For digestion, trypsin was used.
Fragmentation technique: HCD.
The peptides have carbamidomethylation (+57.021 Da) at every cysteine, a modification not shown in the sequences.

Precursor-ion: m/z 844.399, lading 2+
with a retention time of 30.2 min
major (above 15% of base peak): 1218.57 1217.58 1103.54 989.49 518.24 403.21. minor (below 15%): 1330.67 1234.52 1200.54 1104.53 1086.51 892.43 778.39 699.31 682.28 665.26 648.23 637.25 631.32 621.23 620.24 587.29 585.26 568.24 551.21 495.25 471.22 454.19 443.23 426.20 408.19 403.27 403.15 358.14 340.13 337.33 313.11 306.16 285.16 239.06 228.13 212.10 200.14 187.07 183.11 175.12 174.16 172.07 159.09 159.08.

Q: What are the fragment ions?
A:
175.12  y1 +R
306.16  y2 +M
403.21  y3 +P
518.24  y4 +D
631.32  y5 +I
778.39  y6 +F
892.43  y7 +N
989.49  y8 +P
495.25  y8^2
1103.54  y9 +N
1217.58  y10 +N
1330.67  y11 +L
187.07  b2 +GE
358.14  b4 +GN
471.22  b5 +L
585.26  b6 +N
699.31  b7 +N
1086.51  y9-17
1200.54  y10-17
340.13  b4-18
454.19  b5-17
568.24  b6-17
682.28  b7-17
159.08  a2
443.23  a5
172.07  internal-GN
200.14  internal-NL-28
212.10  internal-NP
228.13  internal-NL
285.16  internal-GNL
587.29  internal-PNFID

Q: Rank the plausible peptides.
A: GEGNLNNPNFIDPMR, 99%

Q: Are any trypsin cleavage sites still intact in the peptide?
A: No missed sites.